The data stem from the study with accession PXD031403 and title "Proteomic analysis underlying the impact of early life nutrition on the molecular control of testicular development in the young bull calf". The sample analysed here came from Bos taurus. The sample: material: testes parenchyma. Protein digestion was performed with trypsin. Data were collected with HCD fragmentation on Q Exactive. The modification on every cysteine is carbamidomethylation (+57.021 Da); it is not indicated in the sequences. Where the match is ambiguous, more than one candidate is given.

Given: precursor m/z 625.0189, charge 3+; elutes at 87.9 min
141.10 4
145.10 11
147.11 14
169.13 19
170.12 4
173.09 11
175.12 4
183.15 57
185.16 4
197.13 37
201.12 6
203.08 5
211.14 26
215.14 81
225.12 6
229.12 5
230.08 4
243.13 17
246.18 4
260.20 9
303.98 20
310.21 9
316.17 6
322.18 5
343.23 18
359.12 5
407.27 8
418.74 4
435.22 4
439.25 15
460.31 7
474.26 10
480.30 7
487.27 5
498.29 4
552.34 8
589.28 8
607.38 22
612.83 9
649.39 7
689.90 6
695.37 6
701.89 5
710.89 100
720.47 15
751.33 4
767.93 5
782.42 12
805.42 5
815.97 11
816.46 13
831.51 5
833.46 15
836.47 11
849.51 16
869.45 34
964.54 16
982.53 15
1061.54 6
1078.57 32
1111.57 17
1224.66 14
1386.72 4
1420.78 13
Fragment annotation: y1 +K at 147.11, y2 +V at 246.18, y3 +P at 343.23, y4 +H at 480.30, y6 +SQ at 695.37, y7 +S at 782.42, y8 +S at 869.45, y8²⁺ at 435.22, y9 +I at 982.53, y10 +E at 1111.57, y11 +L at 1224.66, y11²⁺ at 612.83, y13 +PV at 1420.78, y13²⁺ at 710.89, y15²⁺ +PI at 815.97, b2 +EI at 243.13, b6 at 649.39, y13-H2O²⁺ at 701.89, b2-H2O at 225.12, b3-H2O at 322.18, b15-H2O²⁺ at 805.42, a2 at 215.14, internal PV-CO at 169.13, internal IP-CO at 183.15, internal PV at 197.13, internal IS at 201.12, internal IP at 211.14, internal IPV at 310.21, internal PIPV at 407.27, internal PVLE at 439.25, internal PVLEI at 552.34
Proposed peptide: EIPIPVLEISSSQHPVK
Confidence: 0.99
Source protein: Plexin domain containing 1 (PLXDC1, A0AAF6DMC5); Protein positions: 417-433; Taxon: Bos taurus; Precursor neutral mass: 1872.035 Da; Order not shown by the fragments: E1-I2, P3-I4, P5-V6, S12-Q13
Likely interfering peptide: ATNDEIFSILK (2+), giving b2 at 173.09, y2 at 260.20, y4 at 460.31, y5 at 607.38, y7 at 849.51, y8 at 964.54, y9 at 1078.57